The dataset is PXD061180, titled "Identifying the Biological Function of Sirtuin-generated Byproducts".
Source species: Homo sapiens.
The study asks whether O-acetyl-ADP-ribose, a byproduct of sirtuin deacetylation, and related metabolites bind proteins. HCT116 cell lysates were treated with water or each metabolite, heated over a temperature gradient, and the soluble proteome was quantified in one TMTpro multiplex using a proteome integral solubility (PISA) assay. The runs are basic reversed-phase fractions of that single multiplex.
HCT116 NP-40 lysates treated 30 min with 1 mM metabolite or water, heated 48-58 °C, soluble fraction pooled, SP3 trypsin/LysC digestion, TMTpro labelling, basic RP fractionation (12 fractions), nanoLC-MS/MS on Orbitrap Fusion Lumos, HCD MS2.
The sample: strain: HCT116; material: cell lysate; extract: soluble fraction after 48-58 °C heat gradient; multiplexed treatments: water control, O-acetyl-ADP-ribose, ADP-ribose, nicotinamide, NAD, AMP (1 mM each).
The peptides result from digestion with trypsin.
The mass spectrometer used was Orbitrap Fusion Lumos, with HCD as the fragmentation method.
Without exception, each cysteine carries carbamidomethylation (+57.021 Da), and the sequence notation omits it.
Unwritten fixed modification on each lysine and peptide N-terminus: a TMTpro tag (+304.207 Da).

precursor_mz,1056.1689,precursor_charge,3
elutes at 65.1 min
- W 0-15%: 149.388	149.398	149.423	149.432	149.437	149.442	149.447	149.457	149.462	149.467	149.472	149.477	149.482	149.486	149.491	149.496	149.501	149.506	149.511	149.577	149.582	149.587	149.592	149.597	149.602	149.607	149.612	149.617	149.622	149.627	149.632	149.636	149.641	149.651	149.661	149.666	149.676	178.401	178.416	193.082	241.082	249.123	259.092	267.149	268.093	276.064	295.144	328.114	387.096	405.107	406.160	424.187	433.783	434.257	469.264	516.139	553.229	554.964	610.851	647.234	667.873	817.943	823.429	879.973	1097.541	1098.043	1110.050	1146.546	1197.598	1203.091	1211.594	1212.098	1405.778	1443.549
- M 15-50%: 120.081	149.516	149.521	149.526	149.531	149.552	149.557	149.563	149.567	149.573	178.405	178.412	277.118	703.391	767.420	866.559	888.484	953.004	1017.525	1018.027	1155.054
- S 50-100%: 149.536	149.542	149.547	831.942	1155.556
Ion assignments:
120.081,Imm-F
193.082,y2
387.096,ECD-H2O internal
405.107,ECD internal
406.160,FEE internal
424.187,FFE internal
433.783,b2^2+
434.257,b1
553.229,FFEE internal
610.851,b5^2+
667.873,b6^2+
703.391,b7^2+
767.420,b8^2+
823.429,b9-NH3^2+
831.942,b9^2+
866.559,b2
879.973,b10-NH3^2+
888.484,b10^2+
953.004,b11^2+
1017.525,b12^2+
1018.027,b12^2+ M+1
1097.541,b13^2+
1098.043,b13^2+ M+1
1146.546,b14-NH3^2+
1155.054,b14^2+
1155.556,b14^2+ M+1
1203.091,b15-NH3^2+
1211.594,b15^2+
1212.098,b15^2+ M+1
1405.778,b7
Likeliest peptide: EKPPCNAQELEECDIFFEESS
Confidence: firm
Theoretical neutral mass: 3165.4768 Da
Precursor mass error: +2.6 ppm
Explained intensity: 37%
Backbone bonds with an ion: 14 of 20
Protein match: NudC domain-containing protein 1 (NUDCD1, Q96RS6)
Protein positions: 398-418
Peptide ends: one end was not made by the enzyme